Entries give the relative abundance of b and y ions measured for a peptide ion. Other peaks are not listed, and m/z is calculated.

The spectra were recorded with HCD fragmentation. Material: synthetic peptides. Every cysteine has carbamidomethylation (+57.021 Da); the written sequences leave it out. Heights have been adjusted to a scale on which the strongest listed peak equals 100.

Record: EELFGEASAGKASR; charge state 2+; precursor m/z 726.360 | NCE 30
(933.475 100) (y10)
(1080.543 57) (y11)
(259.092 53) (b2)
(747.411 52) (y8)
(597.317 44) (y12^2+)
(540.775 42) (y11^2+)
(676.374 35) (y7)
(372.177 32) (b3)
(876.453 19) (y9)
(467.241 16) (y10^2+)
(518.305 15) (y5)
(589.342 13) (y6)
(1193.627 11) (y12)
(333.188 9) (y3)
(661.839 7) (y13^2+)
(175.119 5) (y1)
(705.309 5) (b6)
(262.151 4) (y2)
(576.266 4) (b5)
(374.209 3) (y8^2+)
(461.283 3) (y4)
(519.245 3) (b4)
(438.730 2) (y9^2+)
(776.346 2) (b7)

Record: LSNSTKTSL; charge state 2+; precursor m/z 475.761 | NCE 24
(750.399 100) (y7)
(837.431 70) (y8)
(201.123 62) (b2)
(636.356 36) (y6)
(549.324 25) (y5)
(819.421 23) (b8)
(375.703 18) (y7^2+)
(732.389 15) (b7)
(132.102 14) (y1)
(219.134 12) (y2)
(410.214 10) (b8^2+)
(419.219 10) (y8^2+)
(448.277 10) (y4)
(366.698 9) (b7^2+)
(402.198 8) (b4)
(315.166 6) (b3)
(320.182 4) (y3)
(631.341 3) (b6)
(503.246 2) (b5)

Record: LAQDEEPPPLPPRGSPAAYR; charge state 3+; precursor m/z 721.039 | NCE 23
(721.363 100) (y7)
(738.410 57) (y14^2+)
(924.966 12) (y17^2+)
(802.931 11) (y15^2+)
(686.299 10) (b6)
(536.288 9) (y10^2+)
(689.883 5) (y13^2+)
(867.452 5) (y16^2+)
(313.187 3) (b3)
(557.257 3) (b5)
(988.995 3) (y18^2+)
(185.128 2) (b2)
(428.214 2) (b4)
(1090.542 2) (b10)

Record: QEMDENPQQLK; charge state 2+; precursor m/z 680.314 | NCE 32
(613.367 100) (y5)
(1102.520 35) (y9)
(727.410 34) (y6)
(971.479 34) (y8)
(258.108 24) (b2)
(260.197 21) (y2)
(856.452 21) (y7)
(147.113 19) (y1)
(388.255 14) (y3)
(516.314 6) (y4)
(1231.562 6) (y10)
(389.149 5) (b3)
(307.187 2) (y5^2+)
(504.176 2) (b4)
(844.314 2) (b7)
(1213.515 2) (b10)
(633.218 1) (b5)
(747.261 1) (b6)

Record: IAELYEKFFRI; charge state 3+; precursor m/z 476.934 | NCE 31
(658.356 100) (y10^2+)
(622.837 34) (y9^2+)
(558.316 31) (y8^2+)
(501.774 26) (y7^2+)
(582.340 25) (y4)
(839.477 20) (y6)
(710.435 19) (y5)
(1002.541 17) (y7)
(314.171 16) (b3)
(185.128 14) (b2)
(435.271 9) (y3)
(288.203 4) (y2)
(355.721 4) (y5^2+)
(1115.625 4) (y8)
(420.242 2) (y6^2+)
(649.351 2) (b10^2+)

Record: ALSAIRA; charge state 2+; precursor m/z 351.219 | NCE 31
(517.309 100) (y5)
(430.277 14) (y4)
(185.128 12) (b2)
(359.240 12) (y3)
(630.393 6) (y6)
(272.160 4) (b3)
(246.156 3) (y2)
(612.383 2) (b6)

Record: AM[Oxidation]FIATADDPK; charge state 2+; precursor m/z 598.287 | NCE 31
(244.166 100) (y2)
(977.494 70) (y9)
(219.080 68) (b2)
(717.341 62) (y7)
(646.304 50) (y6)
(366.148 45) (b3)
(830.425 33) (y8)
(147.113 14) (y1)
(479.232 11) (b4)
(545.257 11) (y5)
(550.269 7) (b5)
(359.193 6) (y3)
(562.768 4) (y10^2+)

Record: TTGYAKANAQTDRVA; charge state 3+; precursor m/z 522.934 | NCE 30
(682.849 100) (y13^2+)
(203.103 24) (b2)
(561.299 21) (y5)
(572.807 17) (y11^2+)
(945.475 17) (y9)
(733.373 15) (y14^2+)
(654.339 13) (y12^2+)
(537.289 10) (y10^2+)
(689.358 9) (y6)
(874.438 9) (y8)
(760.395 6) (y7)
(345.224 5) (y3)
(460.251 4) (y4)
(1073.570 3) (y10)
(473.241 2) (y9^2+)
(1144.607 2) (y11)
(260.124 1) (b3)
(693.357 1) (b7)
(878.437 1) (b9)

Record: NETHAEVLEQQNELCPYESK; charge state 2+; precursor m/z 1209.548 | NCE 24
(623.304 100) (y5)
(1088.005 64) (y18^2+)
(781.348 60) (b7)
(1795.792 56) (b15)
(783.334 55) (y6)
(894.432 38) (b8)
(1637.748 37) (y13)
(682.279 32) (b6)
(1524.663 32) (y12)
(1635.761 32) (b14)
(1151.533 31) (b10)
(553.237 30) (b5)
(896.418 26) (y7)
(1023.474 25) (b9)
(1092.979 24) (b18^2+)
(1139.504 23) (y9)
(1395.621 23) (y11)
(1037.481 19) (y17^2+)
(1736.816 18) (y14)
(234.145 16) (y2)
(1267.562 16) (y10)
(1936.896 15) (y16)
(1865.859 14) (y15)
(1279.591 13) (b11)
(482.199 12) (b4)
(1025.461 11) (y8)
(363.187 10) (y3)
(1152.526 10) (y19^2+)
(1522.677 8) (b13)

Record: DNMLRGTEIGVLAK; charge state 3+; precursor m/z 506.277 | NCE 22
(644.376 100) (y12^2+)
(578.856 74) (y11^2+)
(487.324 70) (y5)
(230.077 46) (b2)
(600.408 32) (y6)
(522.314 25) (y10^2+)
(917.415 19) (b8)
(729.451 14) (y7)
(300.708 13) (y6^2+)
(331.234 10) (y3)
(361.118 8) (b3)
(430.302 7) (y4)
(459.211 6) (b8^2+)
(147.113 5) (y1)
(218.150 5) (y2)
(887.520 4) (y9)
(315.655 3) (b5^2+)
(394.690 3) (b7^2+)
(515.753 3) (b9^2+)
(788.372 3) (b7)
(630.303 2) (b5)
(701.398 2) (y13^2+)

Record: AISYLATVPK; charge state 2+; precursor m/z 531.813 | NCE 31
(878.498 100) (y8)
(244.166 72) (y2)
(185.128 48) (b2)
(628.403 42) (y6)
(515.319 36) (y5)
(791.466 20) (y7)
(272.160 15) (b3)
(343.234 11) (y3)
(435.224 11) (b4)
(444.282 11) (y4)
(147.113 8) (y1)
(548.308 3) (b5)
(396.237 1) (y7^2+)
(439.753 1) (y8^2+)

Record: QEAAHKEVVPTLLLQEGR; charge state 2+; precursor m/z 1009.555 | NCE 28
(1026.594 100) (y9)
(992.516 54) (b9)
(1353.774 54) (y12)
(1125.663 38) (y10)
(809.967 31) (y14^2+)
(537.242 23) (b5)
(881.005 23) (y16^2+)
(1224.731 23) (y11)
(1481.869 23) (y13)
(665.337 15) (b6)
(893.448 8) (b8)